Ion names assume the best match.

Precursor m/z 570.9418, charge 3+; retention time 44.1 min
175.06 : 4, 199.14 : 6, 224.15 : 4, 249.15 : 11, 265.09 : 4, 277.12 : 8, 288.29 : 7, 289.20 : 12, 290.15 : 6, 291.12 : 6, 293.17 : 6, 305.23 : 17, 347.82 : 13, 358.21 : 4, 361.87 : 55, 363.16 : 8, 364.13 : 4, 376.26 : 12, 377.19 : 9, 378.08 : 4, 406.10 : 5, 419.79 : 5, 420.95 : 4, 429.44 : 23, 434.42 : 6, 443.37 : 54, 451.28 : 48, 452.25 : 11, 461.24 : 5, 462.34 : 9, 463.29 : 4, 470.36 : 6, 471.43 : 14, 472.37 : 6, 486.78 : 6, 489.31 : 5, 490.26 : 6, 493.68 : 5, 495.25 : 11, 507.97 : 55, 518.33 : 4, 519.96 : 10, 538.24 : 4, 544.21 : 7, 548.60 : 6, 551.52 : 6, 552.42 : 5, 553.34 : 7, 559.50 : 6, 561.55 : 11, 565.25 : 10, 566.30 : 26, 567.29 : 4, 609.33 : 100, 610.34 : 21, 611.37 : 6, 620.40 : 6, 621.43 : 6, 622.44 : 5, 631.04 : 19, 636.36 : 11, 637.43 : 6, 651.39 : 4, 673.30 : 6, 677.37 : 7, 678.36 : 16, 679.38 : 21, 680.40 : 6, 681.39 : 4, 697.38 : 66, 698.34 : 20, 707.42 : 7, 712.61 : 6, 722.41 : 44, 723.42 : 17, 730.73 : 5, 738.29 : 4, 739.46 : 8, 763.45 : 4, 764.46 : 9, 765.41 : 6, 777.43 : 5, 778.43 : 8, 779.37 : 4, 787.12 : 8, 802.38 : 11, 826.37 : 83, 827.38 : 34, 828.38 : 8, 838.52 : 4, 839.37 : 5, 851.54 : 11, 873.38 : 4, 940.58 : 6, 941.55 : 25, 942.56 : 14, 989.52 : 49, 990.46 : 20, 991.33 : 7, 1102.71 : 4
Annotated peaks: 175.06 -> y1 | 288.29 -> y2 | 451.28 -> y3 | 566.30 -> y4 | 697.38 -> y5 | 826.37 -> y6 | 989.52 -> y7 | 495.25 -> y7 2+ | 620.40 -> y9 2+ | 609.33 -> b4 | 305.23 -> b4 2+ | 722.41 -> b5 | 361.87 -> b5 2+ | 443.37 -> b6 2+ | 507.97 -> b7 2+ | 631.04 -> b9 2+ | 679.38 -> y5-H2O | 452.25 -> y3 13C | 567.29 -> y4 13C | 610.34 -> b4 13C | 698.34 -> y5 13C | 723.42 -> b5 13C | 827.38 -> y6 13C | 990.46 -> y7 13C
Assignment: WREHLYEMDYLR (confidence 0.99)
PTMs: none
Monoisotopic mass: 1709.7984 Da
Mass error: +3.0 ppm
Matched intensity: 59%
Bond coverage: 9 of 11
Taxon: Cutibacterium granulosum
Neutral mass: 1709.804 Da

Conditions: The analysed material came from Cutibacterium granulosum DSM 20700. Digestion of the proteins employed trypsin. MS/MS on Orbitrap Fusion Lumos, fragmentation by CID. Fragment m/z values are accurate only to about 0.5.